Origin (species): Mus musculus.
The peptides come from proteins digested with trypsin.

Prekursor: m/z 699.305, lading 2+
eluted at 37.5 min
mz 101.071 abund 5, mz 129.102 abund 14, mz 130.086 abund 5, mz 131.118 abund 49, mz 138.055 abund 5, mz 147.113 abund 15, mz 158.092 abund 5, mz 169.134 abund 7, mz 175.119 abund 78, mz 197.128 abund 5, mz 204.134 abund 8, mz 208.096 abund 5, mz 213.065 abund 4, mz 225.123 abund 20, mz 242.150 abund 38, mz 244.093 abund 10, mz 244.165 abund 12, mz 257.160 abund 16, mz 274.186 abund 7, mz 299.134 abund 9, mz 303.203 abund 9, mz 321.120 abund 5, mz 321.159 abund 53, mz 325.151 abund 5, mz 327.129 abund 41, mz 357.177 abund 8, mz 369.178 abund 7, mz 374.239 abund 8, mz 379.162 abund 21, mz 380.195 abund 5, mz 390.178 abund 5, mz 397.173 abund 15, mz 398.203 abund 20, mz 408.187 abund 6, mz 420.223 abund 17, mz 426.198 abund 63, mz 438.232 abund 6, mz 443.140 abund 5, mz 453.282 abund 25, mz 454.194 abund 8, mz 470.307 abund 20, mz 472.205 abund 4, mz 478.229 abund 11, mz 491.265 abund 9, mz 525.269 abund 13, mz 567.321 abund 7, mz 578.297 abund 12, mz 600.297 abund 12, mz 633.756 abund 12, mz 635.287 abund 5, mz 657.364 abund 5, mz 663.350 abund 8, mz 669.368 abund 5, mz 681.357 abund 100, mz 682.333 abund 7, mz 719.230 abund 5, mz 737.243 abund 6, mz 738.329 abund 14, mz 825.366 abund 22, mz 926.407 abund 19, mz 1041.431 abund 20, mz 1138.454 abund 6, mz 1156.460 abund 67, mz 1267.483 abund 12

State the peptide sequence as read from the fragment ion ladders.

Precursor m/z 699.305 at 2+ works out to 1396.595 Da neutral mass.

y ladder (C-terminus first), start = water + proton (19.018):
y1 147.113: +128.095 = K
y ion 321.159: +174.046 = a gap consistent with S + S
y ion 420.223: +99.064 = V
y ion 491.265: +71.042 = A
y ion 578.297: +87.032 = S
y ion 738.329: +160.032 = C(+57.02)
y ion 825.366: +87.037 = S
y ion 926.407: +101.041 = T
y ion 1041.431: +115.024 = D
y ion 1156.460: +115.029 = D
From the end of the y ladder to the whole peptide (MH+): 241.14 = a gap (could be L/I + Q, in either order)

Reading the b ions from the N-terminus, with a proton (1.007) as the start:
b2 242.150: +241.143 = a gap (could be L/I + Q, in either order)
b3 357.177: +115.027 = D
b4 472.205: +115.028 = D

Combined: <gap 241.143>DDTSC[Carbamidomethyl]SAV<gap 174.046>K. These steps give only the mass of each gap.

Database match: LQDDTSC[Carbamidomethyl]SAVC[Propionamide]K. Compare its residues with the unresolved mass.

LQ weighs 241.143, for the gap of 241.143.
C[Propionamide] weighs 174.046, for the gap of 174.046.
Calculated mass 1396.596 Da; observed 1396.595 Da.

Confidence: highly likely
Identified fragments:
101.071 imm Q
129.102 y1-H2O
130.086 y1-NH3
147.113 y1
225.123 b2-NH3
242.150 b2
321.159 y2
357.177 b3
420.223 y3
454.194 b4-H2O
472.205 b4
491.265 y4
578.297 y5
633.756 y11-H2O++
738.329 y6
825.366 y7
926.407 y8
1041.431 y9
1138.454 y10-H2O
1156.460 y10
1267.483 y11-NH3